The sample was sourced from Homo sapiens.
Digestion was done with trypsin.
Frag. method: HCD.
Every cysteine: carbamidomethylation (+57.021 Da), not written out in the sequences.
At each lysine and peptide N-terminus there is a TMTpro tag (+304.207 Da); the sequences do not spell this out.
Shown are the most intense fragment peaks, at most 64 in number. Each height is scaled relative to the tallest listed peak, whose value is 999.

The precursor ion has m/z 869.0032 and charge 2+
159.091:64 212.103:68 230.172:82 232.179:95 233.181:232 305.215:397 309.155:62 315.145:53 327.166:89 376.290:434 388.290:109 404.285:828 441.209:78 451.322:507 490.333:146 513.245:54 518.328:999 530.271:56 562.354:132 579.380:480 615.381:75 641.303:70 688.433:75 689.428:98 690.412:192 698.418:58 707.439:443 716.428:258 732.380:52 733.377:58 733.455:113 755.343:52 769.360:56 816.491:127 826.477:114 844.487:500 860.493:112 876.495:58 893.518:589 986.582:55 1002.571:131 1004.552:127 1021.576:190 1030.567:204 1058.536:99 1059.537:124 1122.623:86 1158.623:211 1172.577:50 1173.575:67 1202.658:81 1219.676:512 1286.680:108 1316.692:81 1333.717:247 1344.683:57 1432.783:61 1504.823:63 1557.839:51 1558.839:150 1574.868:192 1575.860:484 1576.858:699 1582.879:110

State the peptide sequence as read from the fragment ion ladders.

The precursor has m/z 869.0032 and charge 2+, which gives a neutral mass of 1735.992 Da.

y ions in order from the C-terminus, measured from water plus a proton (19.018):
y1 451.322: +432.304 = K(+304.21)
y2 579.380: +128.058 = Q
y3 707.439: +128.059 = Q
y4 893.518: +186.079 = W
y5 1021.576: +128.058 = Q
y6 1122.623: +101.047 = T
y7 1219.676: +97.053 = P
y8 1333.717: +114.041 = N
Last y ion to MH+: 403.28 = V with the terminal +304.21

For the b series, read from the N-terminus and start from a proton (1.007):
b1 404.285: +403.278 = V with the terminal +304.21
b2 518.328: +114.043 = N
b3 615.381: +97.053 = P
b4 716.428: +101.047 = T
b5 844.487: +128.059 = Q
b6 1030.567: +186.080 = W
b7 1158.623: +128.056 = Q
b8 1286.680: +128.057 = Q
From the last b ion to the whole peptide (MH+ - H2O): 432.31 = K(+304.21)

The spectrum matches VNPTQWQQK, whose calculated mass is 1735.987 Da.

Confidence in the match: firm, 99%
Annotation:
518.328	b2
404.285	b1
893.518	y4
1219.676	y7
451.322	y1
844.487	b5
579.380	y2
707.439	y3
376.290	a1
305.215	tag ion
716.428	b4
1333.717	y8
1158.623	b7
1030.567	b6
690.412	y3-NH3
1021.576	y5
490.333	a2
562.354	y2-NH3
1002.571	a6
816.491	a5
1004.552	y5-NH3
826.477	b5-H2O
860.493	p-NH3++
1286.680	b8
689.428	y3-H2O
327.166	PTQ internal
1122.623	y6
1316.692	y8-NH3
1202.658	y7-NH3
441.209	NPTQ internal
615.381	b3
688.433	a4
641.303	PTQWQ internal
212.103	NP internal
159.091	imm(W)
309.155	PTQ-H2O internal
698.418	b4-H2O
876.495	y4-NH3
769.360	PTQWQQ internal
513.245	PTQW internal
315.145	QW internal